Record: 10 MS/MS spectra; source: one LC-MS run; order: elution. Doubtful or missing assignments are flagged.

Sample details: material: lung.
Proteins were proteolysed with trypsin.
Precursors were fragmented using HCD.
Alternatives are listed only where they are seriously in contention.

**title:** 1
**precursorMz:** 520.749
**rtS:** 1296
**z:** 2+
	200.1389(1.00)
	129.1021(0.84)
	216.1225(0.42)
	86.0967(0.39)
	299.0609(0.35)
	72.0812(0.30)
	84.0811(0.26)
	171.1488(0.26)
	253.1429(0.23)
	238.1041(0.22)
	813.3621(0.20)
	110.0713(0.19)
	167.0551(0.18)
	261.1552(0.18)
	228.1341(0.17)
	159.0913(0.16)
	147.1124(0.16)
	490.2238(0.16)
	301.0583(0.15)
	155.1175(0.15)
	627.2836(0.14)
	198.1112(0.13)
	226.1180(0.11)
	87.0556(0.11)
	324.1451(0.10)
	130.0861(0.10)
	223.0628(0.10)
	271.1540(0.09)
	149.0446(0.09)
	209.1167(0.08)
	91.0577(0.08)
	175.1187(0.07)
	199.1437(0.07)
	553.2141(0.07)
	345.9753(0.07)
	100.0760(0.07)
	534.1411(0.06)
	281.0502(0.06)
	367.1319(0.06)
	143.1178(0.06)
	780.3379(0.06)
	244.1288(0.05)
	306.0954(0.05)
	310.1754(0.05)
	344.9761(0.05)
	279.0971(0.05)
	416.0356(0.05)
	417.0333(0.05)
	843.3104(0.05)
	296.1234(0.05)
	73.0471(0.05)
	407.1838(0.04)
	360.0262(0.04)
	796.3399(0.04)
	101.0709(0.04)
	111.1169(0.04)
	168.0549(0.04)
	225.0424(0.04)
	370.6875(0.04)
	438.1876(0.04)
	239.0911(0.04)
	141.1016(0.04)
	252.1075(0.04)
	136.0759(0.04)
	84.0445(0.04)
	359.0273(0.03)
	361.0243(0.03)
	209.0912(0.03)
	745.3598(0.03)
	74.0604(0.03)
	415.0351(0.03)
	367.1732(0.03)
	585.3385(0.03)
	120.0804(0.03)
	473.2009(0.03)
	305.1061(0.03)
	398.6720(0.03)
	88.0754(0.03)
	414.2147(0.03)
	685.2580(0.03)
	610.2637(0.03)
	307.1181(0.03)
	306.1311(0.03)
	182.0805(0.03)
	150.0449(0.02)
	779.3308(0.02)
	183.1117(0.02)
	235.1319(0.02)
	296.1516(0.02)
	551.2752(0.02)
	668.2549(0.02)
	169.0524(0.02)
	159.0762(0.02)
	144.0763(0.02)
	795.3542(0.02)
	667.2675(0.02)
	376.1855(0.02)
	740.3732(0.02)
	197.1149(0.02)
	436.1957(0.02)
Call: (cam)-GIWHNDNK
ID confidence: favoured, 70%
Measured neutral mass: 1039.483 Da
Fragment assignments:
84.0811	imm. K-NH3
86.0967	imm. L/I
87.0556	a1
110.0713	imm. H
129.1021	y1-H2O
130.0861	y1-NH3
147.1124	y1
159.0913	imm. W
200.1389	a2
228.1341	b2
244.1288	y2-NH3
261.1552	y2
376.1855	y3
398.6720	y6-NH3(2+)
407.1838	y6(2+)
414.2147	b3
438.1876	int. WHN
473.2009	y4-NH3
490.2238	y4
551.2752	b4
553.2141	int. WHND
610.2637	y5-NH3
627.2836	y5
780.3379	b6
795.3542	y6-H2O
796.3399	y6-NH3
813.3621	y6

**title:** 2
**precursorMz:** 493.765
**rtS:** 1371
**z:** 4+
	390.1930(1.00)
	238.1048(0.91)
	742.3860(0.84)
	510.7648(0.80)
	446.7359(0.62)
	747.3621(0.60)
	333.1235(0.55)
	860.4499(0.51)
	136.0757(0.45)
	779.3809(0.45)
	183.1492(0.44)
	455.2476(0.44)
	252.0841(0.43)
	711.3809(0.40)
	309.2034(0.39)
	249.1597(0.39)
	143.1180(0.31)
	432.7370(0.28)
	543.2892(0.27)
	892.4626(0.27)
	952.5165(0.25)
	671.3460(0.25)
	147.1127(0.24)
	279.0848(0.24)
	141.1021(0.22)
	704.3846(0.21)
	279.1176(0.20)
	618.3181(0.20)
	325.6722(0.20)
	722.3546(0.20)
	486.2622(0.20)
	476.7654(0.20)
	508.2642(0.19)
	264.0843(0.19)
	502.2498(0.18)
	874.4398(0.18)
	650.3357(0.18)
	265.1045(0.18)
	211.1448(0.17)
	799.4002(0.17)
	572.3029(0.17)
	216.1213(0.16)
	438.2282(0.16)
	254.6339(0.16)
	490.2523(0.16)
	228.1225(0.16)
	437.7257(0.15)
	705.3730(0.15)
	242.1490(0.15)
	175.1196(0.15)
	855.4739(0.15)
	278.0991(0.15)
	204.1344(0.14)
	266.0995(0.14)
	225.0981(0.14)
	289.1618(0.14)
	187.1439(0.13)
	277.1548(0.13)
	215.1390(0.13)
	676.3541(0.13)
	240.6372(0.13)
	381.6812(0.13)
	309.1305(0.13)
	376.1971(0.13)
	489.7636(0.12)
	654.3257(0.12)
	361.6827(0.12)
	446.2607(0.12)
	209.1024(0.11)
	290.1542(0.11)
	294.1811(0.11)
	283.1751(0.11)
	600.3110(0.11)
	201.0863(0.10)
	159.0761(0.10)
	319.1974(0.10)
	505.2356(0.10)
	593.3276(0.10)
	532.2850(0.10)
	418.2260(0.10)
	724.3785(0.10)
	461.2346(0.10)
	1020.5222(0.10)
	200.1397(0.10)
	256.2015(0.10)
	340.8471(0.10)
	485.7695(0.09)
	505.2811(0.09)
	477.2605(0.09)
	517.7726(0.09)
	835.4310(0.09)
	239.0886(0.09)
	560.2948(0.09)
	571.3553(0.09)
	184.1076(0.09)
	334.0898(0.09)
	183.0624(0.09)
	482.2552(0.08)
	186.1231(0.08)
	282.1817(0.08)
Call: (cam)-KGQHAAEIQPLAQSHATK
ID confidence: uncertain, 45%
Next best: KGQH(cam)AAEIQPLAQSHATK [outside chance, 20%]; K(cam)GQHAAEIQPLAQSHATK [outside chance, 5%]
Localization is not certain.
Measured neutral mass: 1971.031 Da
Fragment assignments for the leading candidate:
147.1127	y1
186.1231	b1
254.6339	b4(2+)
282.1817	int. PLA
290.1542	b5(2+)
319.1974	y3
325.6722	b6(2+)
340.8471	b9(3+)
381.6812	b7-NH3(2+)
390.1930	b7(2+)
437.7257	b8-H2O(2+)
438.2282	b8-NH3(2+)
446.7359	b8(2+)
476.7654	y9(2+)
477.2605	b13(3+)
490.2523	b4-H2O
502.2498	b9-NH3(2+)
508.2642	b4
510.7648	b9(2+)
532.2850	y10-NH3(2+)
543.2892	y5
650.3357	b6
654.3257	y6-NH3
671.3460	y6
724.3785	y7-H2O
742.3860	y7
779.3809	b7
855.4739	y8
892.4626	b8
952.5165	y9
1020.5222	b9

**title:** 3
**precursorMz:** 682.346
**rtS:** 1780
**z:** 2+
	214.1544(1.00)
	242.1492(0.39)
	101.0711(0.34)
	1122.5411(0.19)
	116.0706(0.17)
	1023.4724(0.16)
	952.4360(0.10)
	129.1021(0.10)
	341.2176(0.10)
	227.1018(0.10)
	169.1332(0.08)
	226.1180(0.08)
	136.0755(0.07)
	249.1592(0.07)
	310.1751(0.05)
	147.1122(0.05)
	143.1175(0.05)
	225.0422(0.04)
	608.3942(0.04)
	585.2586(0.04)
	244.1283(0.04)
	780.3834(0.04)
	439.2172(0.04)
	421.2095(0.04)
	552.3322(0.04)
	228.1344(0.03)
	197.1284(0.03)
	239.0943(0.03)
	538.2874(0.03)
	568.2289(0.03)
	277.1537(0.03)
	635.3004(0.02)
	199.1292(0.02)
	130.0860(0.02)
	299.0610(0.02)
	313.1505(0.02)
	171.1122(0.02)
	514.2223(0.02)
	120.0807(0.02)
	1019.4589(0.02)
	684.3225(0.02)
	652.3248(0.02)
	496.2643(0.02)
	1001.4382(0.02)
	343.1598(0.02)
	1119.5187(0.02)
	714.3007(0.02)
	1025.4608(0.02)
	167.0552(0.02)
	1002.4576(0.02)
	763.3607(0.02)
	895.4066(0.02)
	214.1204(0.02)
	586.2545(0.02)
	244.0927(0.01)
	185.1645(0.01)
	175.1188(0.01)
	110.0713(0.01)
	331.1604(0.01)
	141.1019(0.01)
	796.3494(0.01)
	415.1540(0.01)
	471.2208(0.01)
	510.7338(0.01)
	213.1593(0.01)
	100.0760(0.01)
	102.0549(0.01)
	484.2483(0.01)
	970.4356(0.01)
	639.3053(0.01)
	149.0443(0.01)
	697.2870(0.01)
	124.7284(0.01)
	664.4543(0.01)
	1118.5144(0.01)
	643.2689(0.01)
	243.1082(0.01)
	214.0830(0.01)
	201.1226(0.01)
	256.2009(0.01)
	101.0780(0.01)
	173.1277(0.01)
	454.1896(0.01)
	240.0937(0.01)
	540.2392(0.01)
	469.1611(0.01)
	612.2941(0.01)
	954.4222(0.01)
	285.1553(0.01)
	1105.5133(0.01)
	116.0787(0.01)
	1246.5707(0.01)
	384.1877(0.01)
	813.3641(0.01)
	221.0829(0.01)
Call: (cam)-AIVAGDQNVEYK
ID confidence: favoured, 70%
Measured neutral mass: 1362.677 Da
Fragment assignments:
101.0711	a1
102.0549	imm. E
129.1021	y1-H2O
130.0860	y1-NH3
136.0755	imm. Y
143.1175	int. VA-CO
147.1122	y1
171.1122	int. VA
185.1645	int. IV-CO
213.1593	int. IV
214.1544	a2
228.1344	int. VAG
242.1492	b2
243.1082	int. QN
244.0927	int. DQ
310.1751	y2
341.2176	b3
343.1598	int. NVE
415.1540	int. GDQN
421.2095	y3-H2O
439.2172	y3
471.2208	int. QNVE
538.2874	y4
635.3004	y5-NH3
652.3248	y5
763.3607	y6-NH3
780.3834	y6
895.4066	y7
952.4360	y8
1023.4724	y9
1105.5133	y10-NH3
1122.5411	y10

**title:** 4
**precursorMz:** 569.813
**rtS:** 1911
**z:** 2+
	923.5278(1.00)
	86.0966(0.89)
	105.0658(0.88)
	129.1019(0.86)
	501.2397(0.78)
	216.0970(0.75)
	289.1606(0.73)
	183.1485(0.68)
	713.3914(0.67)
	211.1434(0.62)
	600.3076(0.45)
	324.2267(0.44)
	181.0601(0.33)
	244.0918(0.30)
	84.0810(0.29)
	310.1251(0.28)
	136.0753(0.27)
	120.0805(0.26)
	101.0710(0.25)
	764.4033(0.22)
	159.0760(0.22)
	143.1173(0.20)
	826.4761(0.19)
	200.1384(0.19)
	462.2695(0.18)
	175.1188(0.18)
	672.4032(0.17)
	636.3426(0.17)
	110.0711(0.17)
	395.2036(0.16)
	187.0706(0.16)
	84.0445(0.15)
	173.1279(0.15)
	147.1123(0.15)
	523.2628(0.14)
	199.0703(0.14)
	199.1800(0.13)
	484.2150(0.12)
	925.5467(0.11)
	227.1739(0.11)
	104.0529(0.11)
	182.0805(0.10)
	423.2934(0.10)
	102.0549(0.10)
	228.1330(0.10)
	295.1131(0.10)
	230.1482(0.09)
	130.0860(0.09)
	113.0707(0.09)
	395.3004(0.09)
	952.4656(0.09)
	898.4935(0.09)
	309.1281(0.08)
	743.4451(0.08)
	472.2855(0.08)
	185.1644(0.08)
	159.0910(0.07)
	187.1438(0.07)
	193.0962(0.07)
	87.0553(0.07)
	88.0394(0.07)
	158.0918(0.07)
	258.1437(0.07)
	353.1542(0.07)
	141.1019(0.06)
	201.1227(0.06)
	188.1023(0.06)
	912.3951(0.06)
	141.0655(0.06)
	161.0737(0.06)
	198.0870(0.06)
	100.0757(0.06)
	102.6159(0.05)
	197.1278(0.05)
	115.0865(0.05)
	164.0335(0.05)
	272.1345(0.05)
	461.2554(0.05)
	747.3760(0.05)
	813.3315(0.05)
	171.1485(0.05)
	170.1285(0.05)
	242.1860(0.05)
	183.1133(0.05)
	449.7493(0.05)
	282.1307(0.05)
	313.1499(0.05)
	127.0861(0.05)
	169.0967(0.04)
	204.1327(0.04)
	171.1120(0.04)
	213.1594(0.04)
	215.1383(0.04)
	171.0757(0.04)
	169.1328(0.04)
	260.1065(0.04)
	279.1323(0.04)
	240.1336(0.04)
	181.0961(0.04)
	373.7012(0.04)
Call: SQPLLVPDNR
ID confidence: secure, 99%
Mods: none; Calculated monoisotopic mass: 1137.6142 Da; Matched intensity: 42%; Bond coverage: 7 of 9; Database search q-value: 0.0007; Measured neutral mass: 1137.611 Da; Specificity: one end was not made by the enzyme
Fragment assignments:
84.0445	imm. Q-NH3
86.0966	imm. L/I
87.0553	imm. N
88.0394	imm. D
101.0710	imm. Q
158.0918	y1-NH3
175.1188	y1
188.1023	a2
198.0870	b2-H2O
199.0703	b2-NH3
216.0970	b2
272.1345	y2-NH3
289.1606	y2
313.1499	b3
324.2267	int. PLL
423.2934	int. PLLV
462.2695	y8(2+)
484.2150	y4-NH3
501.2397	y4
600.3076	y5
713.3914	y6
826.4761	y7
923.5278	y8

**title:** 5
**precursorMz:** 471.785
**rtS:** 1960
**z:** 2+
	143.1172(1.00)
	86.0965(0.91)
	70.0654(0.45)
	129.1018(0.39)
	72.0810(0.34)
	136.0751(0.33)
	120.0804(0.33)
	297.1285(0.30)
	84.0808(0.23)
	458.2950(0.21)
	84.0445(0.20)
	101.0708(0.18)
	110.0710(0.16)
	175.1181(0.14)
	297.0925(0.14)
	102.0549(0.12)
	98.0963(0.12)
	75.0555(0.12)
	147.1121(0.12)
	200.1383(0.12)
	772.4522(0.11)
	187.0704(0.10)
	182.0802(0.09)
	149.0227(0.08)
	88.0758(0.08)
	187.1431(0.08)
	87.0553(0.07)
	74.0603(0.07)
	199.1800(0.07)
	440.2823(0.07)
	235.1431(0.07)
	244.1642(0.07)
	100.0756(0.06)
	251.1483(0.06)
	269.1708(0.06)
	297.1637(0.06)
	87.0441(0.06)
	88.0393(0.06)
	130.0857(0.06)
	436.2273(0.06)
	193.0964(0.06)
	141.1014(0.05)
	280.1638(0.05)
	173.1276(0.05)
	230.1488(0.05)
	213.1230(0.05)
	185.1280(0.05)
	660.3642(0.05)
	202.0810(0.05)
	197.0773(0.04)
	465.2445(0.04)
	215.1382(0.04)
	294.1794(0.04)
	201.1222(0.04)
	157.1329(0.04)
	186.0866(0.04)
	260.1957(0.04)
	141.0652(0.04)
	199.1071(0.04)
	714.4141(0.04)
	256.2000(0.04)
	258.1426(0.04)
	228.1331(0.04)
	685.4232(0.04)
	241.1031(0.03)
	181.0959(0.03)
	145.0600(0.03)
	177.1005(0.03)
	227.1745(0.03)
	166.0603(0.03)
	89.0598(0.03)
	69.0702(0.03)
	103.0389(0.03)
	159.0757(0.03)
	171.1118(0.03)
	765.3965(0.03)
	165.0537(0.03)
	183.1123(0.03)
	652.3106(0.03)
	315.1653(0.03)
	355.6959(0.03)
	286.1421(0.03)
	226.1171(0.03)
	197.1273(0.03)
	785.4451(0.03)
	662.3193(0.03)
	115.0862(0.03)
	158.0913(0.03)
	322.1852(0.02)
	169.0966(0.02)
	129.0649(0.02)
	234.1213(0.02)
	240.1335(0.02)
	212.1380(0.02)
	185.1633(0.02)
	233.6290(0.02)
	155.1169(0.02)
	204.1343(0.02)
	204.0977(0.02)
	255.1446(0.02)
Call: (cam)-ISNIPTIK
ID confidence: uncertain, 45%
Measured neutral mass: 941.555 Da
Fragment assignments:
70.0654	imm. P
74.0603	imm. T
84.0808	imm. K-NH3
86.0965	imm. L/I
87.0553	imm. N
129.1018	y1-H2O
130.0857	y1-NH3
143.1172	a1
147.1121	y1
171.1118	b1
230.1488	a2
240.1335	b2-H2O
258.1426	b2
260.1957	y2
315.1653	int. SNI
440.2823	y4-H2O
458.2950	y4
685.4232	y6
772.4522	y7

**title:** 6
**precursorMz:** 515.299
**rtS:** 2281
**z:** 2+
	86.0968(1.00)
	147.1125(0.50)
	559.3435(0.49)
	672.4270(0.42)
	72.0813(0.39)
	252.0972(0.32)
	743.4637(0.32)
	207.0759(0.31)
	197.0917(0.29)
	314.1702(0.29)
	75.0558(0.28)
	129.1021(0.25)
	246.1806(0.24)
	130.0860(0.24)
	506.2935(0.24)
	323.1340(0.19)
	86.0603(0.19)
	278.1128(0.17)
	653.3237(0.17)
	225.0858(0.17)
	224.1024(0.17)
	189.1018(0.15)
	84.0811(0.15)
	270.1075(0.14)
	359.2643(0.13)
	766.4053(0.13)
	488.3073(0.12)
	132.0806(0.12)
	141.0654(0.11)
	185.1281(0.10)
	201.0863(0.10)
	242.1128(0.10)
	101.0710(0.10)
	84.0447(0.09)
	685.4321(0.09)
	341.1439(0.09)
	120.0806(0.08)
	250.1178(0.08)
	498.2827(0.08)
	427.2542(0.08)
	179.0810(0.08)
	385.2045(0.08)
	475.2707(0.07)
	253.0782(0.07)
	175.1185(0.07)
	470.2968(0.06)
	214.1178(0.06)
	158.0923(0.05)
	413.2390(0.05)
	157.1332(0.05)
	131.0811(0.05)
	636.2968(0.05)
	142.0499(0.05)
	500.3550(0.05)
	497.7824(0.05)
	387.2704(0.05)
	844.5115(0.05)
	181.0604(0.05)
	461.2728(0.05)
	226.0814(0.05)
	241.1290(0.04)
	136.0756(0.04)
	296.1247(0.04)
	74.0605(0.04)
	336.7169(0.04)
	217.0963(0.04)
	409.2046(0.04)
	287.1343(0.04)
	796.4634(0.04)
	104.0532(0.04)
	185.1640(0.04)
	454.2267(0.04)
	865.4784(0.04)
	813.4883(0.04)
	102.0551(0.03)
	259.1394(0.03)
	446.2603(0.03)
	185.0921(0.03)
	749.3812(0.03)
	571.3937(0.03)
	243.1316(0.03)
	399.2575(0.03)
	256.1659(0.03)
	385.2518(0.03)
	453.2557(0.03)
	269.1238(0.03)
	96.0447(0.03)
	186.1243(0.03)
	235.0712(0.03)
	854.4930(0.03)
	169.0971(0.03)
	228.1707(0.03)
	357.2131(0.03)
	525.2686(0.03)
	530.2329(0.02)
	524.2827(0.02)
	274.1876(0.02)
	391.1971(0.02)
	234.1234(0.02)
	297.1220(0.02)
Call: (cam)-QTALAELVK
ID confidence: favoured, 80%
Measured neutral mass: 1028.583 Da
Fragment assignments:
72.0813	imm. V
74.0605	imm. T
84.0447	imm. E-H2O
84.0811	imm. K-NH3
86.0968	imm. L/I
101.0710	imm. Q
102.0551	imm. E
129.1021	y1-H2O
130.0860	y1-NH3
147.1125	y1
157.1332	int. AL-CO
158.0923	a1
185.1281	int. AL
201.0863	int. AE
228.1707	y2-H2O
243.1316	int. EL
246.1806	y2
256.1659	int. ALA
259.1394	a2
269.1238	b2-H2O
270.1075	b2-NH3
287.1343	b2
314.1702	int. LAE
336.7169	y6(2+)
341.1439	b3-NH3
357.2131	int. TALA
359.2643	y3
385.2045	int. ALAE
413.2390	int. AELV
427.2542	int. LAEL
454.2267	b4-NH3
470.2968	y4-H2O
488.3073	y4
506.2935	parent-H2O(2+)
524.2827	b5-H2O
525.2686	b5-NH3
559.3435	y5
653.3237	b6-H2O
672.4270	y6
743.4637	y7
766.4053	b7-H2O
844.5115	y8
865.4784	b8-H2O

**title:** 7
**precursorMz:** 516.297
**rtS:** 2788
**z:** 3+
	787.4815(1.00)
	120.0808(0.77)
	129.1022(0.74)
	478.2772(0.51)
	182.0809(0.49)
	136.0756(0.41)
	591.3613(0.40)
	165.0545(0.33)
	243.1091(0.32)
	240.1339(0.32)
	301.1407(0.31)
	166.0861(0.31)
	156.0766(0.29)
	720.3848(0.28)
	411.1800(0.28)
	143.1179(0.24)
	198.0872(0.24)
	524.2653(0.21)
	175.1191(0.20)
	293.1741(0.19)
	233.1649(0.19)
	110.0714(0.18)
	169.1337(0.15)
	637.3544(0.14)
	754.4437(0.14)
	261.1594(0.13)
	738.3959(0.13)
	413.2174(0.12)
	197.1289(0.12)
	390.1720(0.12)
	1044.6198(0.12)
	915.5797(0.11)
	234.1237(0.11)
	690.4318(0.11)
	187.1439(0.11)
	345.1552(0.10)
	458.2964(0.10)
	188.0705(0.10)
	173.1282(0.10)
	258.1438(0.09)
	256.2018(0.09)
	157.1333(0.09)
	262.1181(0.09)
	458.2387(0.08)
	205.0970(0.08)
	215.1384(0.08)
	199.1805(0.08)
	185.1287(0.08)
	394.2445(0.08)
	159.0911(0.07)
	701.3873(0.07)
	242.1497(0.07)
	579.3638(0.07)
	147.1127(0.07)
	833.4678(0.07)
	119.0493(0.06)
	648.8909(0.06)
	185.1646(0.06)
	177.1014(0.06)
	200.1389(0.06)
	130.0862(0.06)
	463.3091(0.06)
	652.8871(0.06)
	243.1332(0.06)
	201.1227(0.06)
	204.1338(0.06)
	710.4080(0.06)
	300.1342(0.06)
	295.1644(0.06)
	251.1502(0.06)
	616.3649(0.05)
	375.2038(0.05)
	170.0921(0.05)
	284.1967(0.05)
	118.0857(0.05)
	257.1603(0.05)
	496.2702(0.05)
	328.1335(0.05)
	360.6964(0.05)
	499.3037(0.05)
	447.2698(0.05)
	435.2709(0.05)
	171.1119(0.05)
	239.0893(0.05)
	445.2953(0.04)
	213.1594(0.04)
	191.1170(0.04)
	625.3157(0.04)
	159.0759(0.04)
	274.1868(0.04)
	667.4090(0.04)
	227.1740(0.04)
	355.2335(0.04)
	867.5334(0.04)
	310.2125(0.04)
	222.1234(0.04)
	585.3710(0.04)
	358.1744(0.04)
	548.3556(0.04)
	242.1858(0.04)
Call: (cam)-ANFLEKPVLGFVR
ID confidence: favoured, 70%
Measured neutral mass: 1545.869 Da
Fragment assignments:
120.0808	imm. F
175.1191	y1
243.1091	b2
257.1603	y2-NH3
274.1868	y2
310.2125	int. PVL
375.2038	int. NFL
390.1720	b3
394.2445	y7(2+)
458.2964	y8(2+)
478.2772	y4
579.3638	y10(2+)
591.3613	y5
637.3544	b11(2+)
652.8871	y11(2+)
690.4318	y6
787.4815	y7
915.5797	y8
1044.6198	y9

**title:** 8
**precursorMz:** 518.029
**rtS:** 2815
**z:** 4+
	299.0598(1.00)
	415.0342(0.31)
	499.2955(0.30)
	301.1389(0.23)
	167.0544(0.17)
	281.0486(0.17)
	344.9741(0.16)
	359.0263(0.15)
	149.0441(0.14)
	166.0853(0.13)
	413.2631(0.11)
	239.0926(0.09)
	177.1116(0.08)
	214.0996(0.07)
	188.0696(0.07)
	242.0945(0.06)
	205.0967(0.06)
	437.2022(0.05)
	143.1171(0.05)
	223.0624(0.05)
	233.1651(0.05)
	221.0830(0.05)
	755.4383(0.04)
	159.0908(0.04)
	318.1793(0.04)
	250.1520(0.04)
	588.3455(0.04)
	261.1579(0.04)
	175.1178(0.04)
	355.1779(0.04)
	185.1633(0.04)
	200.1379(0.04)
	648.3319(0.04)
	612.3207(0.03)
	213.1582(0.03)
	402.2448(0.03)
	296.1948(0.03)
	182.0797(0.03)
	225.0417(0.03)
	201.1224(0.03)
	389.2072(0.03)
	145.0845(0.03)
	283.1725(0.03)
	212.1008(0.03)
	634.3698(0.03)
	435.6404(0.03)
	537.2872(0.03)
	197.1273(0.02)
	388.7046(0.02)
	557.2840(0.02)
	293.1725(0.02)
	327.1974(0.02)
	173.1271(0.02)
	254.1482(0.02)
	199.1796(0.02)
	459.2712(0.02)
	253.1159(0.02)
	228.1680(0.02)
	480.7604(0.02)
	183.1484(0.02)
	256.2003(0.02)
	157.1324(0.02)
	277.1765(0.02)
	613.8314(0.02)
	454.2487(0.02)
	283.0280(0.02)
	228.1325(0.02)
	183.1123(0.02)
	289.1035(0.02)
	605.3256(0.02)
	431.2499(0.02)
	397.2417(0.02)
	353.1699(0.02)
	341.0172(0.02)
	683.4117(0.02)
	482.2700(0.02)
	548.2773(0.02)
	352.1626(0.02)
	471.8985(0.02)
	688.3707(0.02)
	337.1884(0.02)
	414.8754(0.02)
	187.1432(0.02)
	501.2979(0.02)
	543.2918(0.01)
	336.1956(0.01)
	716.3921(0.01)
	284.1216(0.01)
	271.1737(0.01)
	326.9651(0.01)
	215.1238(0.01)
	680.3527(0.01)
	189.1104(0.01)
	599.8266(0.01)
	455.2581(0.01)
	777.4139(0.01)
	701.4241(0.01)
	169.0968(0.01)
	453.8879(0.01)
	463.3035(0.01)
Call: SLHTLFGDK(glut)LC(cam)AIPNLR
ID confidence: outside chance, 25%
Measured neutral mass: 2068.087 Da
Fragment assignments:
173.1271	a2
175.1178	y1
183.1123	b2-H2O
201.1224	b2
250.1520	y4(2+)
271.1737	y2-NH3
402.2448	y3
482.2700	y4-NH3
499.2955	y4
548.2773	b9-H2O(2+)
557.2840	b9(2+)
599.8266	y9(2+)
648.3319	y10-H2O(2+)
683.4117	y6

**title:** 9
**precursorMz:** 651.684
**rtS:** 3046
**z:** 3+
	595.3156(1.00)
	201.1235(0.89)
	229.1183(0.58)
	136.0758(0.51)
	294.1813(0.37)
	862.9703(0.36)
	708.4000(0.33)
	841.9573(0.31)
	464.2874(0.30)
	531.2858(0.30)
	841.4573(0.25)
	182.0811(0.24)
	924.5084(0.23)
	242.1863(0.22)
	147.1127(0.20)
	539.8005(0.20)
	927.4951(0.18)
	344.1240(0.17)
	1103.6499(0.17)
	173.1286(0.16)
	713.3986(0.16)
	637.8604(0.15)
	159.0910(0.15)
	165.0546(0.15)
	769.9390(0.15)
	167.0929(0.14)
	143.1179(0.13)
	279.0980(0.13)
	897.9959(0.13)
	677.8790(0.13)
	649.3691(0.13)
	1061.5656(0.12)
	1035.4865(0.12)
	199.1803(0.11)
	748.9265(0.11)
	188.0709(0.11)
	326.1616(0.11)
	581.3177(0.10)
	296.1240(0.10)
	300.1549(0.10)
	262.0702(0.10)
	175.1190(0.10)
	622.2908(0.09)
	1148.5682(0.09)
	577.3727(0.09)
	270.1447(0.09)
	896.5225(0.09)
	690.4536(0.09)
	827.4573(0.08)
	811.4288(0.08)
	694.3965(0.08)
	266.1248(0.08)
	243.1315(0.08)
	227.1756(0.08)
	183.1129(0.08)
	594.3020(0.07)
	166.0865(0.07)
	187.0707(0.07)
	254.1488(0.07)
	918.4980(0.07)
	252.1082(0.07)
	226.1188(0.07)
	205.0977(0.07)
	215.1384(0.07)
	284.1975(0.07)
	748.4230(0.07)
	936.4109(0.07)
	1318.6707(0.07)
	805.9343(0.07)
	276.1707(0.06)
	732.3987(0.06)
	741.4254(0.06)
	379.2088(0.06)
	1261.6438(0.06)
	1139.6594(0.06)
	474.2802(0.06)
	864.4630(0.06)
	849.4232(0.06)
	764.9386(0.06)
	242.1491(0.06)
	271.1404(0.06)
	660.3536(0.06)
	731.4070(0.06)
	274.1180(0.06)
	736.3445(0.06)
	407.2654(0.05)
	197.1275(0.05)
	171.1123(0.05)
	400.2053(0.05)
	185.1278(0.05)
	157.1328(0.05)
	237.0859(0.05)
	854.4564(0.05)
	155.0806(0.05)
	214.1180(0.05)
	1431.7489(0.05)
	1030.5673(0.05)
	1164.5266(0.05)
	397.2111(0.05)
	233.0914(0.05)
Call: VEADLAGH(cam)GQEVLIGLFK
ID confidence: favoured, 75%
Measured neutral mass: 1952.030 Da
Fragment assignments:
147.1127	y1
201.1235	a2
229.1183	b2
242.1491	int. LAG
276.1707	y2-H2O
284.1975	int. LIG
294.1813	y2
300.1549	b3
407.2654	y3
464.2874	y4
577.3727	y5
649.3691	y11(2+)
677.8790	y12(2+)
690.4536	y6
713.3986	y13(2+)
769.9390	y14(2+)
827.4573	y15(2+)
854.4564	y16-NH3(2+)
862.9703	y16(2+)
918.4980	y17-H2O(2+)
927.4951	y17(2+)
1035.4865	b10
1103.6499	y10
1164.5266	b11

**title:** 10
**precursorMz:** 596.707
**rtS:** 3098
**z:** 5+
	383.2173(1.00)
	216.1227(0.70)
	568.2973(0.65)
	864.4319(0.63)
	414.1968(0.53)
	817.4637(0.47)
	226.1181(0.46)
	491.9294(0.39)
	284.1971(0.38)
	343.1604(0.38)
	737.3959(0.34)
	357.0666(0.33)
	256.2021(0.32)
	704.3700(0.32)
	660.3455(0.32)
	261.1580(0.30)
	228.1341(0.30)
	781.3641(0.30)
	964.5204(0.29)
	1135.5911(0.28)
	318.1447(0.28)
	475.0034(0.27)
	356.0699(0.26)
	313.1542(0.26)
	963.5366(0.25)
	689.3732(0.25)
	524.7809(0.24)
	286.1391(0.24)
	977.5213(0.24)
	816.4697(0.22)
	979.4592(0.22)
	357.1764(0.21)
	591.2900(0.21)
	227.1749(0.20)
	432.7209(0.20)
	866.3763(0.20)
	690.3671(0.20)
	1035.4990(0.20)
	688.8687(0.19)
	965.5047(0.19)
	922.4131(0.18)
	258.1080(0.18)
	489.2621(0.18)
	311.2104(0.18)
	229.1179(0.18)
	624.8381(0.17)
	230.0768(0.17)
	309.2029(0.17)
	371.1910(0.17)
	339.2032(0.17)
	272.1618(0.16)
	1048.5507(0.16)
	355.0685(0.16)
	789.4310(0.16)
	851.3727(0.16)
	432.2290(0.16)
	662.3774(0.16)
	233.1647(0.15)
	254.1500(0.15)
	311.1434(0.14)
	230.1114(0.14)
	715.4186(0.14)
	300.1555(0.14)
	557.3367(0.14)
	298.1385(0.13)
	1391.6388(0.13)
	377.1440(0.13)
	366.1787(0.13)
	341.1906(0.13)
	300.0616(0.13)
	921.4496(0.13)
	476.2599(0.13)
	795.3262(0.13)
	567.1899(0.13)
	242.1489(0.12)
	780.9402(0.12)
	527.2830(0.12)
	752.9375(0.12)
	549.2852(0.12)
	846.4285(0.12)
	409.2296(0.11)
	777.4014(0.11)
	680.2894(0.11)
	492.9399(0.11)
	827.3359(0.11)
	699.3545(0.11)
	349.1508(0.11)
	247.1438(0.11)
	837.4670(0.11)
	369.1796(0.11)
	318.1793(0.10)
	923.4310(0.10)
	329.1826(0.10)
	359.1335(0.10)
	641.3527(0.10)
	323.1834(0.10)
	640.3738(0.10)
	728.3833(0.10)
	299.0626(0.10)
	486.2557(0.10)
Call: FGGALDAAAKM(ox)FSKAFDSGIIPMEFVNK as its M+1 isotope
ID confidence: uncertain, 45%
Measured neutral mass: 2978.499 Da (M+1 peak)
Fragment assignments:
254.1500	y4(2+)
261.1580	y2
432.7209	y7(2+)
489.2621	y8(2+)
846.4285	y7-H2O
864.4319	y7
965.5047	y17(2+)
977.5213	y8